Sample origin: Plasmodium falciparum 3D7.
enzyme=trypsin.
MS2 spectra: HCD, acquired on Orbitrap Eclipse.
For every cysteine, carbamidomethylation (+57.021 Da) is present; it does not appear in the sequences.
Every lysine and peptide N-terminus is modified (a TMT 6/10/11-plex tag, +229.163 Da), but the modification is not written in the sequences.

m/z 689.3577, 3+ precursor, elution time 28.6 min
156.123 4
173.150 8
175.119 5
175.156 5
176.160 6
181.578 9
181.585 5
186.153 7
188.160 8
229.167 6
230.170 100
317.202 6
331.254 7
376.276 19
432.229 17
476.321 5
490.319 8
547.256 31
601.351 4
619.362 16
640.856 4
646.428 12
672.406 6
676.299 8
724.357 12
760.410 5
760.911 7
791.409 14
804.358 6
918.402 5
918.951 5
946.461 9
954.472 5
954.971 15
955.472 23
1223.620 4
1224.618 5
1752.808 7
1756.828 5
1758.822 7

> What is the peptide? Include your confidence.
SDDEQNKGDENK
Estimated probability: 99%
Competing matches: none

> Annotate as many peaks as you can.
230.170 = cleaved tag | 317.202 = b1+ | 376.276 = y1+ | 432.229 = b2+ | 490.319 = y2+ | 547.256 = b3+ | 601.351 = y3-H2O+ | 619.362 = y3+ | 676.299 = b4+ | 724.357 = b9++ | 760.410 = y9++ | 760.911 = y9++ M+1 | 791.409 = y5+ | 804.358 = b5+ | 918.402 = b6+

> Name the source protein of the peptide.
Endoplasmic reticulum chaperone GRP170 (PF3D7_1344200, C0H5H0), residues 607 to 618.

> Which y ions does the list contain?
y1, y2, y3, y5 and y9.